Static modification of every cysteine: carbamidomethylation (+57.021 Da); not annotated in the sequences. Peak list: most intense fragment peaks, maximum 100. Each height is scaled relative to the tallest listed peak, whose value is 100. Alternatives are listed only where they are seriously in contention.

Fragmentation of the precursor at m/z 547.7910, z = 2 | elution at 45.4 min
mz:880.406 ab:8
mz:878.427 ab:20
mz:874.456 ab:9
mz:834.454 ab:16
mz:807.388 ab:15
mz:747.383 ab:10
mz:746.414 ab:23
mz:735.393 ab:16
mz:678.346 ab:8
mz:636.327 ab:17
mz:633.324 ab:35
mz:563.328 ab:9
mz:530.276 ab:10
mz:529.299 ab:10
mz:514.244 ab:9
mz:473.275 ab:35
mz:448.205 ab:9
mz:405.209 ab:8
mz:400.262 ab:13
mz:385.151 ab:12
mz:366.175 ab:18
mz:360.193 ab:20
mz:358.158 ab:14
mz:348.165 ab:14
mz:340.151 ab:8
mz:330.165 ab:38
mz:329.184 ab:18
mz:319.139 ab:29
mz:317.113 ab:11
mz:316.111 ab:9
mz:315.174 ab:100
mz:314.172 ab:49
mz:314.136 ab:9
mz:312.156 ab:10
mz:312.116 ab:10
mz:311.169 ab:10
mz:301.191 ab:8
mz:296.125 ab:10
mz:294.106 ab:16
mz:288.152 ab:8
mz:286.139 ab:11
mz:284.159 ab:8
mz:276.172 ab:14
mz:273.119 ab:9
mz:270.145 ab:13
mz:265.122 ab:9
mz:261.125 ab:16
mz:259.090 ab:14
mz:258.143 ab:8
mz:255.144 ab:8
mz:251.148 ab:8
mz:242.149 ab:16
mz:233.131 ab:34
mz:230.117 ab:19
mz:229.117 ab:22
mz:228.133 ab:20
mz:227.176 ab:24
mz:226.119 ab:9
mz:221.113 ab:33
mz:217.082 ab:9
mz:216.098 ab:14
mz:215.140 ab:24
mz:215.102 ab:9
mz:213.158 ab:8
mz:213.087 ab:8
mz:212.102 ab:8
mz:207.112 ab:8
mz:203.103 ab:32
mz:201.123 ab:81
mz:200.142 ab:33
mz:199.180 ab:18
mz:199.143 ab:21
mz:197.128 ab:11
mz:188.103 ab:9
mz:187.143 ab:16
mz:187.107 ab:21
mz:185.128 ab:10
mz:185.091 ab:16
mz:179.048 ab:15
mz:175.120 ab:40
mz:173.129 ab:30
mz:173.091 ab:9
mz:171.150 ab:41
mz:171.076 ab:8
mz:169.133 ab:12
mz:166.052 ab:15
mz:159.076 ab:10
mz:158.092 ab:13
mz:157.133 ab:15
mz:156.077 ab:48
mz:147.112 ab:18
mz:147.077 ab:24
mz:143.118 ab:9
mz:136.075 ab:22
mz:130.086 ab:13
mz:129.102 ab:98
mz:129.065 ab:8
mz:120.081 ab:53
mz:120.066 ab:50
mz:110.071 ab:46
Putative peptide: FKEEVLQTT [75%]
Peak assignments:
  120.066 y1
  120.081 Imm-F
  203.103 y2-H2O
  221.113 y2
  276.172 b2
  405.209 b3
  633.324 b5
  746.414 b6
  874.456 b7

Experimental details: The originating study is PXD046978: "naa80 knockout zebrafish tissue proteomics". In terms of species, the sample is from Danio rerio. The sample: material: gut; genotype: wild type. Proteolytic enzyme: trypsin. Fragmentation: HCD; instrument: Orbitrap Exploris 480.